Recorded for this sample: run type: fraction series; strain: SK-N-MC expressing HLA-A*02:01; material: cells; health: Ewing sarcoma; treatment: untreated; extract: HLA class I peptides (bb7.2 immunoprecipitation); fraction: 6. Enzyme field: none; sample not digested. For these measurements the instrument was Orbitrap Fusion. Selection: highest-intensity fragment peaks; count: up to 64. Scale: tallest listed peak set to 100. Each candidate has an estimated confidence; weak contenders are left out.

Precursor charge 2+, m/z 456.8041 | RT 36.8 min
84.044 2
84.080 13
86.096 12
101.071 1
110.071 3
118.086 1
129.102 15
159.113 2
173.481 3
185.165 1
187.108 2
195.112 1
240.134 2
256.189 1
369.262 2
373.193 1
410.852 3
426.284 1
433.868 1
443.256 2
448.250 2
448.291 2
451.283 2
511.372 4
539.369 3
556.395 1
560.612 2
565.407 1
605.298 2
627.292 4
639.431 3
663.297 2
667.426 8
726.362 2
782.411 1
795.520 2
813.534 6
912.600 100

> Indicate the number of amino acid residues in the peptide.
It has 8 residues.

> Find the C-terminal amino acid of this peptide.
Valine (V).

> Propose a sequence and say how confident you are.
VLRGIQKV (confidence 99%)

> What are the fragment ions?
84.044 = immonium Q-NH3 | 84.080 = immonium K-NH3 | 86.096 = immonium L/I | 101.071 = immonium Q | 118.086 = y1 | 185.165 = a2 | 369.262 = b3 | 426.284 = b4 | 448.291 = p-NH3²⁺ | 511.372 = a5 | 539.369 = b5 | 639.431 = a6 | 667.426 = b6 | 795.520 = b7 | 813.534 = y7 | 912.600 = p

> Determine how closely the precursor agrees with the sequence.
A theoretical m/z of 456.8031 puts the error at +2.2 ppm.